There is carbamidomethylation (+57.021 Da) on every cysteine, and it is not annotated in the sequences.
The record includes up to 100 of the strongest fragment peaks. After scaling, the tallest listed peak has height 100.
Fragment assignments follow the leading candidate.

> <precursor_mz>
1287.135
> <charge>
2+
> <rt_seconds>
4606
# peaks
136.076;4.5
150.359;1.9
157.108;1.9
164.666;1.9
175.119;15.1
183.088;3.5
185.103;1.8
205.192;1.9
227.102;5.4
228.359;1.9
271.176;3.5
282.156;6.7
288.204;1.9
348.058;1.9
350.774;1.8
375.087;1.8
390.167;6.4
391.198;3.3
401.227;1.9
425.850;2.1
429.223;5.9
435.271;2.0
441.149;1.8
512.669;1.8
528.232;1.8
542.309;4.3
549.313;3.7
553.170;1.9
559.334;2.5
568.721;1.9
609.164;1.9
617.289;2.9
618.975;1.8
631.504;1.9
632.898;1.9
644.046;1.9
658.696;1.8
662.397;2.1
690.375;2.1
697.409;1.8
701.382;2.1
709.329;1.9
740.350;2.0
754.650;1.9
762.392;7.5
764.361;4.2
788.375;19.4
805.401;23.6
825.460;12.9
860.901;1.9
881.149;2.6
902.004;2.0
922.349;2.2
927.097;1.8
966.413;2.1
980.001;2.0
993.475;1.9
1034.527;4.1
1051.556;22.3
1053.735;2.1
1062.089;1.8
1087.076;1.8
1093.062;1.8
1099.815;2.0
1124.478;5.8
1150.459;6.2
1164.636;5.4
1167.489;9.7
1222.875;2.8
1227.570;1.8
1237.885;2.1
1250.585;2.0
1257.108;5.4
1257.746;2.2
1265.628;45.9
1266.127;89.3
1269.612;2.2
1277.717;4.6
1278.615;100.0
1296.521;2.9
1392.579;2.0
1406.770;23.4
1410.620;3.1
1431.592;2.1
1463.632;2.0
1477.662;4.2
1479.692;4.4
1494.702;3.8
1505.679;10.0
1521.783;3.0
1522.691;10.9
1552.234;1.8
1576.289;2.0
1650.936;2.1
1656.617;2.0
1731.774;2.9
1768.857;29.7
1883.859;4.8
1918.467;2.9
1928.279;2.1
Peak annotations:
175.119	y1 +R
288.204	y2 +I
435.271	y3 +F
549.313	y4 +N
662.397	y5 +L
825.460	y6 +Y
1051.556	y8 +PE
1164.636	y9 +I
1277.717	y10 +L
1406.770	y11 +E
1521.783	y12 +D
1768.857	y14 +SC
1883.859	y15 +D
559.334	b4
690.375	b5 +M
805.401	b6 +D
1167.489	b9 +SCD
1296.521	b10 +E
1522.691	b12 +LI
157.108	y1-H2O
271.176	y2-NH3
1034.527	y8-NH3
282.156	b2-NH3
429.223	b3-NH3
542.309	b4-NH3
788.375	b6-NH3
1150.459	b9-NH3
1392.579	b11-NH3
1505.679	b12-NH3
1731.774	b14-NH3
1494.702	a12
1278.615	prec-NH3^2
227.102	internal-PE
390.167	internal-PEY
391.198	internal-YLN
617.289	internal-PEYLN
764.361	internal-PEYLNF
136.076	immonium Y
Proposed sequence: (carb)-RVFIMDSCDELIPEYLNFIR (confidence 99%)
Elemental formula: C115H177N29O34S2
Monoisotopic mass: 2572.2454 Da
Intensity explained: 58%
Bonds covered: 14 of 19
Protein match: Heat shock protein HSP 90-beta (HSP90AB1, P08238)
Position in protein: 359-378
Taxon: Homo sapiens
Observed mass: 2572.255 Da
Order taken from the database: R1-I4, S7-C8, P13-E14

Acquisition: The sample was sourced from Homo sapiens. Sample details: clinical group: histologically normal; time: fetal; material: testis; extract: basic reversed-phase peptide fractionation; method: basic reversed-phase fractionation, LTQ Orbitrap Elite; fraction: 01. The digest was prepared with trypsin. Note that fragmentation was by HCD.